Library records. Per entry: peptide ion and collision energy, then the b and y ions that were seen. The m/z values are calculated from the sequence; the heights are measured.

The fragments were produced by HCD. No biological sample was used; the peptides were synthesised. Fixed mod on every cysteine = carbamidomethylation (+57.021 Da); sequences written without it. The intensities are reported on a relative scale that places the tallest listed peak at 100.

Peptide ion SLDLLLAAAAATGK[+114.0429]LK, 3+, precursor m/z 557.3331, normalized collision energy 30
147.113 9 y1
201.123 68 b2
260.197 9 y2
316.150 63 b3
330.706 11 y5^2
366.224 3 y6^2
401.743 3 y7^2
429.234 21 b4
437.261 6 y8^2
472.780 5 y9^2
502.335 8 y3
508.298 8 y10^2
542.318 17 b5
559.356 65 y4
564.840 13 y11^2
621.382 7 y12^2
655.403 13 b6
660.404 93 y5
726.440 23 b7
731.441 100 y6
735.438 13 y14^2
797.477 18 b8
802.478 88 y7
868.514 14 b9
873.515 67 y8
944.552 59 y9
1015.589 62 y10
1128.674 19 y11

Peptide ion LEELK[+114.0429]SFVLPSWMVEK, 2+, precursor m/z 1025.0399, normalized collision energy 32
147.113 7 y1
243.134 30 b2
276.155 12 y2
372.177 46 b3
375.224 14 y3
485.261 22 b4
506.264 20 y4
692.344 14 y5
727.398 11 b5
779.376 6 y6
876.428 100 y7
989.512 39 y8
1060.567 8 b8
1088.581 20 y9
1235.649 18 y10
1322.681 48 y11
1564.819 8 y12

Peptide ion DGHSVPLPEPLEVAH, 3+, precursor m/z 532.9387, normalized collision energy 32
156.077 43 y1
297.138 30 b6^2
310.115 9 b3
326.182 12 y3
333.184 60 y6^2
353.680 3 b7^2
397.147 15 b4
402.206 8 b8^2
446.232 19 y8^2
455.225 18 y4
496.215 64 b5
568.309 15 y5
593.268 18 b6
665.362 100 y6
706.352 69 b7
794.404 6 y7
891.457 23 y8
932.447 7 b9